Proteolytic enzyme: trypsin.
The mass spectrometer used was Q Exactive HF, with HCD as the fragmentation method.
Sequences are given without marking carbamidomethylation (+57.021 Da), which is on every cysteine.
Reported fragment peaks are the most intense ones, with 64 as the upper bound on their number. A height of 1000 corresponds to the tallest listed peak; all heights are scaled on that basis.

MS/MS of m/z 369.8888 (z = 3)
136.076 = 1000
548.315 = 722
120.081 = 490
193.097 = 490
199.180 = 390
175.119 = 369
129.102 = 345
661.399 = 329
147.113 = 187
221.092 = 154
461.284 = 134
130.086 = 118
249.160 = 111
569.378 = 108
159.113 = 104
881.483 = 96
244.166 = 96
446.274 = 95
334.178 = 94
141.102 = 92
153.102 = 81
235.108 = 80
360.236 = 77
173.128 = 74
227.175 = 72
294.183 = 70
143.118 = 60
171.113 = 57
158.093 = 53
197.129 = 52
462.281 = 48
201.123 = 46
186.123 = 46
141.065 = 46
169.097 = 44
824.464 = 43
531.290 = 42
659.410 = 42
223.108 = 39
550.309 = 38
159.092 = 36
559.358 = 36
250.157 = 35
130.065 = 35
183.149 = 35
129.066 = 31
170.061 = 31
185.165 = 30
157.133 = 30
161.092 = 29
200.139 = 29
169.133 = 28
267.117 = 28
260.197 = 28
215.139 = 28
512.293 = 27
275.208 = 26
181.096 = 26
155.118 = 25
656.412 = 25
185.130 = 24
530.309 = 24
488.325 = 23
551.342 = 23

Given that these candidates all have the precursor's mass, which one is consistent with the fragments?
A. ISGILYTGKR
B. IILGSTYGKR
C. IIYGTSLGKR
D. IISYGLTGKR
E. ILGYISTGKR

Candidate E. The b and y ion matches total 4 for A, 4 for B, 6 for C, 5 for D and 8 for E.

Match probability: 99%
Explained peaks: [(136.076, "immonium Y"), (143.118, "int(LG-CO)"), (158.093, "y1-NH3"), (171.113, "int(LG)"), (173.128, "int(IS-CO)"), (175.119, "y1"), (186.123, "int(GK)"), (193.097, "int(GY-CO)"), (199.180, "a2"), (201.123, "int(IS)"), (221.092, "int(GY)"), (227.175, "b2"), (334.178, "int(LGY)"), (360.236, "y3"), (461.284, "y4"), (530.309, "y5-H2O"), (531.290, "y5-NH3"), (548.315, "y5"), (661.399, "y6"), (824.464, "y7"), (881.483, "y8")]